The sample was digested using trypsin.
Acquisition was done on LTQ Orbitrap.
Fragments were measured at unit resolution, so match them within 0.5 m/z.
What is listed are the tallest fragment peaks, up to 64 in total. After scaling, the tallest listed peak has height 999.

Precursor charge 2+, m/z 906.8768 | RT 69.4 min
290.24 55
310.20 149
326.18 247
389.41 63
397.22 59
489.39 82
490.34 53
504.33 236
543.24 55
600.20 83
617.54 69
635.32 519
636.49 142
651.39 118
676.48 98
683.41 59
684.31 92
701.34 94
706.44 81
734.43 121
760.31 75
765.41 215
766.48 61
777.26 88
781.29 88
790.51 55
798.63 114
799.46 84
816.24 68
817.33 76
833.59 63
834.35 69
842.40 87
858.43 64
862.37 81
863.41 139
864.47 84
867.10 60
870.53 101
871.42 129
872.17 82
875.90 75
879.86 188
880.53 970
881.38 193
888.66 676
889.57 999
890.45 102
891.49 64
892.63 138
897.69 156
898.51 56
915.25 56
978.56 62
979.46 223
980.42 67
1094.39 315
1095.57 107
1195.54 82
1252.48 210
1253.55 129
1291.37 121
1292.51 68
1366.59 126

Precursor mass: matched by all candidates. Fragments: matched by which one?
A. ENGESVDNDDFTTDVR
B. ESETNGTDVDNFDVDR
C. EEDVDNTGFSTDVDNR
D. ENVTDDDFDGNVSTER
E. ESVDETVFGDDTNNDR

Option B.

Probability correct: 0.99
Assigned peaks:
y2: 290.24
y3: 389.41
y4: 504.33
y5: 651.39
y6: 765.41
y7: 880.53
y8: 979.46
y9: 1094.39
y10: 1195.54
y11: 1252.48
y12: 1366.59
y13++: 734.43
y15++: 842.40
b8: 834.35
y7-H2O: 862.37
y7-NH3: 863.41
b5-H2O: 543.24
b6-H2O: 600.20
b7-H2O: 701.34
b8-H2O: 816.24
b8-NH3: 817.33
b9-H2O: 915.25
y6 isotope: 766.48
y7-NH3 isotope: 864.47
y7 isotope: 881.38
y8 isotope: 980.42
y9 isotope: 1095.57
y11 isotope: 1253.55